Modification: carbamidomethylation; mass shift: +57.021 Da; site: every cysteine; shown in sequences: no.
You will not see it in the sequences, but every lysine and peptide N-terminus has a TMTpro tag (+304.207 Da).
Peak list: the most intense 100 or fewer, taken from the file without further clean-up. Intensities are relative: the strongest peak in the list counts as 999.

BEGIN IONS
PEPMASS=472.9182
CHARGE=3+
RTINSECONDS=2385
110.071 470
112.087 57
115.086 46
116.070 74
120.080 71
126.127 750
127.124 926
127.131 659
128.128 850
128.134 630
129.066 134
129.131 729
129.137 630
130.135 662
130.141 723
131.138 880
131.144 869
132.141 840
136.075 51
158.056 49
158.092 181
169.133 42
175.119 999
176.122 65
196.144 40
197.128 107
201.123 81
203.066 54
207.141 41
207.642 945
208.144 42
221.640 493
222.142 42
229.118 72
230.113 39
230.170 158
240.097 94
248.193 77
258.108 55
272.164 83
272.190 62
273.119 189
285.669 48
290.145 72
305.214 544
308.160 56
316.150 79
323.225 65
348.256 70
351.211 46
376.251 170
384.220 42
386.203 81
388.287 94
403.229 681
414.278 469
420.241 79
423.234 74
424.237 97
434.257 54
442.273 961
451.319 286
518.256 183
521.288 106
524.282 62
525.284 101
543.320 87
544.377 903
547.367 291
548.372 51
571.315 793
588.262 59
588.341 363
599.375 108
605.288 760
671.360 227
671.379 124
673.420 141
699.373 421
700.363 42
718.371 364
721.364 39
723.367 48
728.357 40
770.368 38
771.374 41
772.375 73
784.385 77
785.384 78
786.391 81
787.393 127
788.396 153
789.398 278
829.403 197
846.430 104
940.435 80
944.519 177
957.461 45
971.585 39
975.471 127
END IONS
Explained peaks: 110.071: immonium H; 112.087: immonium R-17; 126.127: tag reporter; 127.124: tag reporter; 127.131: tag reporter; 128.128: tag reporter; 128.134: tag reporter; 129.131: tag reporter; 129.137: tag reporter; 130.135: tag reporter; 130.141: tag reporter; 131.138: tag reporter; 131.144: tag reporter; 132.141: tag reporter; 158.092: y1-17; 175.119: y1; 176.122: y1 13C; 201.123: IS internal; 203.066: SD internal; 221.640: b1^2; 222.142: b1^2 13C; 229.118: DL internal; 230.113: EQ-28 internal; 240.097: EQ-18 internal; 258.108: EQ internal; 273.119: y2-17; 290.145: y2; 305.214: intact tag; 316.150: ISD internal; 386.203: y3-17; 403.229: y3; 414.278: a1; 442.273: b1; 518.256: y4; 543.320: a2; 571.315: b2; 588.262: y5-17; 605.288: y5; 671.379: a3; 699.373: b3; 700.363: y6-18; 718.371: y6; 829.403: y7-17; 846.430: y7; 957.461: y8-18; 975.471: y8
Likeliest peptide: HEQISDLDR, probability 0.99
Modifications: only the fixed ones | Formula: C53[13C]7H98N16[15N]2O21 | Error: -0.1 ppm | Intensity explained: 72% | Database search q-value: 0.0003 | Source protein: Tripeptidyl-peptidase 2 (Tpp2, Q64514) | Protein positions: 894-902 | Taxon: Mus musculus | Measured neutral mass: 1415.733 Da

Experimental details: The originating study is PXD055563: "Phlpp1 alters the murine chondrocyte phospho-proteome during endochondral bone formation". Origin (species): Mus musculus. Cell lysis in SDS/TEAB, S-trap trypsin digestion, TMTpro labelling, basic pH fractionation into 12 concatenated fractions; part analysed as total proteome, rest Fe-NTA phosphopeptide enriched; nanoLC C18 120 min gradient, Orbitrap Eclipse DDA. Sample details: material: chondrocytes; extract: total protein (unenriched); fraction: 10. The protease here was trypsin.